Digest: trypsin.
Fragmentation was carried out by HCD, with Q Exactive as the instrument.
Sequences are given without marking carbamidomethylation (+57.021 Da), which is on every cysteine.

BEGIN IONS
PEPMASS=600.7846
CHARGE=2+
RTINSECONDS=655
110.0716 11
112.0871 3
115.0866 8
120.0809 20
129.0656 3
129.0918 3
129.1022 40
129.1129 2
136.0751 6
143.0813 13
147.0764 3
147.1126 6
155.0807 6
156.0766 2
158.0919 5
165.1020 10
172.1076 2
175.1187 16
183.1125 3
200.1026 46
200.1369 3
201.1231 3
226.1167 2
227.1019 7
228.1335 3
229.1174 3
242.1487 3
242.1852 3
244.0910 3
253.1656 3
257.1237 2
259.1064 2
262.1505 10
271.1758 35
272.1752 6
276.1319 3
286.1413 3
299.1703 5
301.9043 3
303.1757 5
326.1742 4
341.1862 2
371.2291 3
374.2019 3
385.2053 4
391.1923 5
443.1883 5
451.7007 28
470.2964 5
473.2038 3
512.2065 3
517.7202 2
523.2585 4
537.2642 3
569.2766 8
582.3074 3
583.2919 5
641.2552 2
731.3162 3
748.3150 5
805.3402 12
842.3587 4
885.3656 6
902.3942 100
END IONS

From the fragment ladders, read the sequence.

Since the precursor at m/z 600.7846 has charge 2+, its neutral mass is 1199.555 Da.

The y series is read from the C-terminus and starts from water plus a proton (19.018):
y1 175.1187: +156.1009 = R
y2 262.1505: +87.0318 = S
y3 391.1923: +129.0418 = E
y(n) 748.3150: +357.1227 = an unassigned stretch
y(n) 805.3402: +57.0252 = G
y(n) 902.3942: +97.0540 = P
From the final y ion to the full peptide (MH+): 298.17 = an unassigned stretch

The b-ion series, read from the N-terminus, with a start of 1.007 (one proton):
b2 143.0813: +142.0740 = a mass that would fit A + A
b3 200.1026: +57.0213 = G
b4 299.1703: +99.0677 = V

From these steps alone: [142.0740]GVPG[357.1227]ESR.

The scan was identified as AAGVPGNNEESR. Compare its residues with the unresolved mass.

142.0740 = AA (calculated 142.074)
357.1227 = NNE (calculated 357.128)
Total: 1199.553 Da calculated, 1199.555 Da from the precursor.

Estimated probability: 99%
Interpreted peaks:
112.0871 → immonium R-NH3
115.0866 → a2+
129.0656 → int. AG
129.1129 → immonium R
143.0813 → b2+
155.0807 → int. PG
158.0919 → y1-NH3+
172.1076 → a3+
175.1187 → y1+
200.1026 → b3+
228.1335 → int. AGV
244.0910 → int. NE
262.1505 → y2+
271.1758 → a4+
299.1703 → b4+
391.1923 → y3+
443.1883 → y8-NH3++
451.7007 → y8++
512.2065 → int. PGNNE
641.2552 → int. PGNNEE
748.3150 → y6+
805.3402 → y7+
885.3656 → y8-NH3+
902.3942 → y8+